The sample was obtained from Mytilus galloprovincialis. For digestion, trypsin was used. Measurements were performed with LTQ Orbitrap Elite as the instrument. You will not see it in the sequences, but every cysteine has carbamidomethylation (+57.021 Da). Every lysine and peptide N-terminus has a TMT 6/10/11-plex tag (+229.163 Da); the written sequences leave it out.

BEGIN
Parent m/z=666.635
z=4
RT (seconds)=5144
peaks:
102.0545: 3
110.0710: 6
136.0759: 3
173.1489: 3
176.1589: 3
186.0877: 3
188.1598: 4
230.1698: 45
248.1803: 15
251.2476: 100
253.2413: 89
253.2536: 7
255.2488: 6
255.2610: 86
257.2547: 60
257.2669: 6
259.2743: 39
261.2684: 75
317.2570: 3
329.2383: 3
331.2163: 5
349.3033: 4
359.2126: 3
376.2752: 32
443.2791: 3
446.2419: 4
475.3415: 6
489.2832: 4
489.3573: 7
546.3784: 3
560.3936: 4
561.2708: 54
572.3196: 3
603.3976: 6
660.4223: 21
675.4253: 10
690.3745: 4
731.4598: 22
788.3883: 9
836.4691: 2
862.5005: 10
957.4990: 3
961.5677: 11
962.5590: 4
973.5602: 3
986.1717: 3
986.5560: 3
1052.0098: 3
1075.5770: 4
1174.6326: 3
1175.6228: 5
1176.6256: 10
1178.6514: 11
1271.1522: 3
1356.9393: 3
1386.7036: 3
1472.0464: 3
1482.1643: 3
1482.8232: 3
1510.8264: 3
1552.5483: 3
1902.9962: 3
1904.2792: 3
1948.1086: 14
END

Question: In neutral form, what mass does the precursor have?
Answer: 2662.511 Da, which is the difference m/z − 1.00728 multiplied by 4.

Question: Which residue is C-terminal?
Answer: Residue: lysine (K).

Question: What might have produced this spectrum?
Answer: ESDPNKKTDVMAGGAVK, probability 0.99

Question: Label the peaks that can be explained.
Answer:
y1 +K: 376.2752
y2 +V: 475.3415
y3 +A: 546.3784
y4 +G: 603.3976
y5 +G: 660.4223
y6 +A: 731.4598
y7 +M: 862.5005
y8 +V: 961.5677
b1 +E: 359.2126
b2 +S: 446.2419
b3 +D: 561.2708
a1: 331.2163
internal-AGG: 186.0877
immonium E: 102.0545
whole tag: 230.1698

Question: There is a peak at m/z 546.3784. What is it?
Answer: At m/z 546.3784: y3, corresponding to the last 3 residues (AVK), charge 1+.

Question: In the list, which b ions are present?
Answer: b1, b2 and b3.

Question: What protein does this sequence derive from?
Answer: Uncharacterized protein (MGAL_10B017800, A0A8B6HTQ9), residues 57 to 73.

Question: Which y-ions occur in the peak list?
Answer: y1, y2, y3, y4, y5, y6, y7 and y8.